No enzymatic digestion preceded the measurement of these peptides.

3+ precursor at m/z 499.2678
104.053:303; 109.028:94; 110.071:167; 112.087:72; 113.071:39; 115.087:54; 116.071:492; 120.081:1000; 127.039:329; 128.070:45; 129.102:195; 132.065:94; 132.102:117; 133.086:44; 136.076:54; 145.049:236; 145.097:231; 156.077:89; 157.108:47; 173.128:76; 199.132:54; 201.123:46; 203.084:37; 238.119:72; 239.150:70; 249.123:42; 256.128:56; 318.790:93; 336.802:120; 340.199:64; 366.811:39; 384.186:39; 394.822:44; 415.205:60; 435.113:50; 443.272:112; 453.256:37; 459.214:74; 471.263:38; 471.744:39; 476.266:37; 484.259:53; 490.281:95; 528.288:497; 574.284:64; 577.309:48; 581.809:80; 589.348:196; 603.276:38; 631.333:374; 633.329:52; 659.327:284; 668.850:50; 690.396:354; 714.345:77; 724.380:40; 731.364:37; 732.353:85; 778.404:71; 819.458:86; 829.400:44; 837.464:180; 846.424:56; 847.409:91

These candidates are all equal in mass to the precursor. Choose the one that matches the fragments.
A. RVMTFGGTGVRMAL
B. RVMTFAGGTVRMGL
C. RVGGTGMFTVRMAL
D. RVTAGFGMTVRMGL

Answer: C
Per candidate, the matched b and y ions number 4 for A, 2 for B, 9 for C and 2 for D.

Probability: 0.99
Peak identities:
ion	m/z
imm(M)	104.053
imm(R-17)	112.087
b2-17^2+	120.081
y1	132.102
int(TV-28)	173.128
int(TV)	201.123
int(MA)	203.084
b2-17	239.150
int(FT)	249.123
a5	443.272
b5-18	453.256
b5	471.263
y4	490.281
b6	528.288
b11^2+	581.809
y5	589.348
a7	631.333
b7	659.327
y6	690.396
y7-18	819.458
y7	837.464